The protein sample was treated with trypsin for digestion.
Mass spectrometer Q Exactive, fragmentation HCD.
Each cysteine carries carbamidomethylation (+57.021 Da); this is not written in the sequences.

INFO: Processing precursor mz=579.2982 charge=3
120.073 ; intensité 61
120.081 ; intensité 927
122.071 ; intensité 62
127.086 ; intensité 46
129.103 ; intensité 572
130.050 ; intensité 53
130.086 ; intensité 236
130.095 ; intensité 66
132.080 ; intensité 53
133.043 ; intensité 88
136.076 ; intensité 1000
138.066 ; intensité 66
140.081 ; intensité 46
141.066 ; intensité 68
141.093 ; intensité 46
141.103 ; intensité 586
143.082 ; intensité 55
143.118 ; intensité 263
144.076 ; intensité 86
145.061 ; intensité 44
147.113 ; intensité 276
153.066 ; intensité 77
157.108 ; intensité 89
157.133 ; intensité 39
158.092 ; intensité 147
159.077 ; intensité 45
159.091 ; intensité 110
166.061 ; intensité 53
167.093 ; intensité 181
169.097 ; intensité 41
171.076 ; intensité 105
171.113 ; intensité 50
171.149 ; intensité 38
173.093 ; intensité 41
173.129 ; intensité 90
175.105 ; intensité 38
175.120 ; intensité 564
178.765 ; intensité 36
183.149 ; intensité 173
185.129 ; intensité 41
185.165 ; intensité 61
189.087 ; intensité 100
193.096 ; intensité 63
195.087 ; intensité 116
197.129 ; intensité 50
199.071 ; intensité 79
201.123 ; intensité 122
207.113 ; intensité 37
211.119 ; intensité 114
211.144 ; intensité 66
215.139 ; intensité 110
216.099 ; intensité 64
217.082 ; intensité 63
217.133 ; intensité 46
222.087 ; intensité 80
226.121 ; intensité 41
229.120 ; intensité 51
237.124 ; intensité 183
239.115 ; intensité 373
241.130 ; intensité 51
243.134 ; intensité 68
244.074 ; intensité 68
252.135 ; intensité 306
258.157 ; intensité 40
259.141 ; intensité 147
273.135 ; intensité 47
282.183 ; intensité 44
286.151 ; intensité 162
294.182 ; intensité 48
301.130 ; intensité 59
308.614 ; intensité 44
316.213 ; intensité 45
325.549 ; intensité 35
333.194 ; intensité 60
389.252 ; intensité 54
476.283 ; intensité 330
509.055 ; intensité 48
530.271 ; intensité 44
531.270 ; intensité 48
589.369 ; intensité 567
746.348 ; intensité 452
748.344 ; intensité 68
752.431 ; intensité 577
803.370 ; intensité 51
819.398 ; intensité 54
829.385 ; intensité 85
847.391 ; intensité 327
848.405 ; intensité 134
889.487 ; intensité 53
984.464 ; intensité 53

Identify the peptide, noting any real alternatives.
REPFTDTHYLSLTR [almost certain, 99%]

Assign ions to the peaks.
immonium F at 120.081 | immonium Y at 136.076 | y1-H2O at 157.108 | y1-NH3 at 158.092 | internal-LS-CO at 173.129 | y1 at 175.120 | internal-TD-CO at 189.087 | internal-LT-H2O at 197.129 | internal-TD-H2O at 199.071 | internal-LS at 201.123 | internal-TH-CO at 211.119 | internal-LT at 215.139 | internal-TD at 217.082 | internal-TH at 239.115 | a2 at 258.157 | y2-NH3 at 259.141 | internal-HY-CO at 273.135 | b2 at 286.151 | internal-HY at 301.130 | y3 at 389.252 | y4 at 476.283 | b4 at 530.271 | y5 at 589.369 | b6 at 746.348 | y6 at 752.431 | a7 at 819.398 | b7-H2O at 829.385 | b7 at 847.391 | y7 at 889.487 | b8 at 984.464

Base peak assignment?
The peak at m/z 136.076 is the ion immonium Y, which here means the immonium ion of tyrosine.